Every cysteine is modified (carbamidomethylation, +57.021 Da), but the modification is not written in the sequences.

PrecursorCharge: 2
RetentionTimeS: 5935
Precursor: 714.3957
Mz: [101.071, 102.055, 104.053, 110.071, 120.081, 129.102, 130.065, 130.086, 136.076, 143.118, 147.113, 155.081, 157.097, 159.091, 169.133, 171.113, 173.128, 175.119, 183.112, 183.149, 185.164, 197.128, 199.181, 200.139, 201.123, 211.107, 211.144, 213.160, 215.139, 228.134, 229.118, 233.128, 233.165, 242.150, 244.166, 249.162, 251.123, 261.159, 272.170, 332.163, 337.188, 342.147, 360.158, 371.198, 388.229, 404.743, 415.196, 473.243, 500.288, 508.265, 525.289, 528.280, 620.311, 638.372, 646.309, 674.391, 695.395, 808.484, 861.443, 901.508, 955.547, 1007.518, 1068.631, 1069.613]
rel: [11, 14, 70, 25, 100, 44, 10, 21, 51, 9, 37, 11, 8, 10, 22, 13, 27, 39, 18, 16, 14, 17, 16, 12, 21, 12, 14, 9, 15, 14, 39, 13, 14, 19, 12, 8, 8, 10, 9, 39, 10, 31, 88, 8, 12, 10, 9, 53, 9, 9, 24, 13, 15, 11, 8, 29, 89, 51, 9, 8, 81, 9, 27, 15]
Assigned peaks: y1 175.119; y3 388.229; y4 525.289; y5 638.372; y6 695.395; y7 808.484; y7++ 404.743; y8 955.547; y9 1068.631; b2 229.118; b3 360.158; b4 473.243; b5 620.311; y4-NH3 508.265; b2-H2O 211.107; b3-H2O 342.147; a2 201.123; a3 332.163; internal LG-CO 143.118; internal LG 171.113; internal LF-CO 233.165; internal LF 261.159; immonium M 104.053; immonium H 110.071; immonium F 120.081
First choice: [Formyl]-VTMLFLGLHNVR
Assignment confidence: good
Calculated mass: 1426.7755 Da
Precursor mass error: +0.9 ppm
Share of listed intensity explained: 59%
Source protein: Aspartate--tRNA ligase, cytoplasmic (DARS1, P14868)
Residues: 476-487
Protein's organism: Homo sapiens
Neutral mass: 1426.777 Da
Residues the ladder does not order: V1-T2, N10-V11

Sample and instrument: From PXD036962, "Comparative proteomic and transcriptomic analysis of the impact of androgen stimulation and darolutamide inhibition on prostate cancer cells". Derived from Homo sapiens. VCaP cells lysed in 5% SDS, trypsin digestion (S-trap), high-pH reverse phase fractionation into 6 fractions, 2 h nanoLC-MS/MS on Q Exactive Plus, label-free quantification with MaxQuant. The sample: strain: VCaP; material: prostate cancer cell line. Proteolysis was carried out with trypsin. Instrument: Q Exactive Plus, HCD.